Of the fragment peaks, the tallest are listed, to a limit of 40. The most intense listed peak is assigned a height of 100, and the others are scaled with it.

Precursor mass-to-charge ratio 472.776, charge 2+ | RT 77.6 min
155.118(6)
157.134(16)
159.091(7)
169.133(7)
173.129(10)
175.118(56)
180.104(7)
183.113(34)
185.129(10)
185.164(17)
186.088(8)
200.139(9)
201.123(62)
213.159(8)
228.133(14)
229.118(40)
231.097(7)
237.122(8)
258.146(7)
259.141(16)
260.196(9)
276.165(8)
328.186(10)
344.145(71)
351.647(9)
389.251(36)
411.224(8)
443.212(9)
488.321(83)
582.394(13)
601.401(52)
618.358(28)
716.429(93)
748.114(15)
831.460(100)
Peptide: IDDIVLTR
Assignment confidence: 99%
PTMs: none; Formula: C41H73N11O14; Bond coverage: 7 of 7; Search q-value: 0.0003
Identified fragments: 175.12 is y1; 276.17 is y2; 389.25 is y3; 488.32 is y4; 601.40 is y5; 716.43 is y6; 831.46 is y7; 229.12 is b2; 344.15 is b3; 259.14 is y2-NH3; 201.12 is a2; 185.16 is IV-CO internal; 213.16 is IV internal; 328.19 is DIV internal; 443.21 is DDIV internal

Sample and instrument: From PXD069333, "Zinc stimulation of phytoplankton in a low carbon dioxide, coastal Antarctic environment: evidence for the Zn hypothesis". For digestion, trypsin was used. Measured on Orbitrap Fusion.